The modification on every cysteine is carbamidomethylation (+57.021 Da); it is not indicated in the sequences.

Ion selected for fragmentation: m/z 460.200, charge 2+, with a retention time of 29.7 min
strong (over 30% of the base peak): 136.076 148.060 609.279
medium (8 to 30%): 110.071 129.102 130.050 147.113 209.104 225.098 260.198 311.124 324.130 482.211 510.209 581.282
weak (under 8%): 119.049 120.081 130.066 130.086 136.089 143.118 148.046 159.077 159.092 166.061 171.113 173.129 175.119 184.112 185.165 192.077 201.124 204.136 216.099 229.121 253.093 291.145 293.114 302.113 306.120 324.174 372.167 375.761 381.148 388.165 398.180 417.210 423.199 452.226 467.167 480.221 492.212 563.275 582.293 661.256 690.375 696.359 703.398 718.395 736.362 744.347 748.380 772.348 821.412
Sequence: AHDWVYE [98%]
Elemental formula: C43H54N10O13; Calculated mass: 918.3872 Da; Explained intensity: 65%; Cleavages seen: 5 of 6; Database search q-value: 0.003
Ion assignments: [(110.071, "imm(H)"), (130.050, "y_1-H2O"), (136.076, "imm(Y)"), (148.060, "y_1"), (159.092, "imm(W)"), (209.104, "b_2"), (225.098, "int HD-CO"), (253.093, "int HD"), (293.114, "y_2-H2O"), (302.113, "int DW"), (306.120, "b_3-H2O"), (311.124, "y_2"), (324.130, "b_3"), (510.209, "b_4"), (581.282, "a_5"), (609.279, "b_5"), (744.347, "a_6"), (772.348, "b_6")]

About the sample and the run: Biological source: Mus musculus. Sample conditions: material: primary myoblasts; genotype: floxed control (Tnf flox); time: 2 days differentiation; extract: cytoplasmic protein fraction. The proteins were cleaved with trypsin. How were the spectra acquired? On Orbitrap Exploris 480, using HCD.